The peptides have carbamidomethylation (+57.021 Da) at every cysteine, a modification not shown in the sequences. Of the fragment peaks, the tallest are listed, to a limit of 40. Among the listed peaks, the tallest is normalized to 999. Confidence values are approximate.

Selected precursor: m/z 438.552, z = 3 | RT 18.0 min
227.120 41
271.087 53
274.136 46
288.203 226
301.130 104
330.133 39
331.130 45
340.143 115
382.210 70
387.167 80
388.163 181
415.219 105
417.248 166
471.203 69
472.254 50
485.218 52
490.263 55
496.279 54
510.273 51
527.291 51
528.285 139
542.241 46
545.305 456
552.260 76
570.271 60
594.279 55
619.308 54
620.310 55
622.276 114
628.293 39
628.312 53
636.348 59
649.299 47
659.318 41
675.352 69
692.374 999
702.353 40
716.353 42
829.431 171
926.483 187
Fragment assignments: 288.203 y2 | 417.248 y3 | 545.305 y4 | 692.374 y5 | 829.431 y6 | 415.219 y6++ | 926.483 y7 | 301.130 b2 | 388.163 b3 | 485.218 b4 | 622.276 b5 | 570.271 b9++ | 527.291 y4-H2O | 528.285 y4-NH3 | 675.352 y5-NH3 | 594.279 a5 | 542.241 int. HFQE
Candidate sequences:
#1 HYSPHFQEIR (confidence 99%)
Modifications: none
Formula: C60H84N18O16
Theoretical neutral mass: 1312.6313 Da
Bond coverage: 8 of 9
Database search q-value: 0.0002
Observed mass: 1312.634 Da

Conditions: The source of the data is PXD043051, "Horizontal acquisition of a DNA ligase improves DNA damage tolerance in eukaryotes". Organism: Adineta vaga. Sample conditions: material: whole animal soluble protein extract. The protein sample was treated with trypsin for digestion. The spectra were recorded on timsTOF Pro.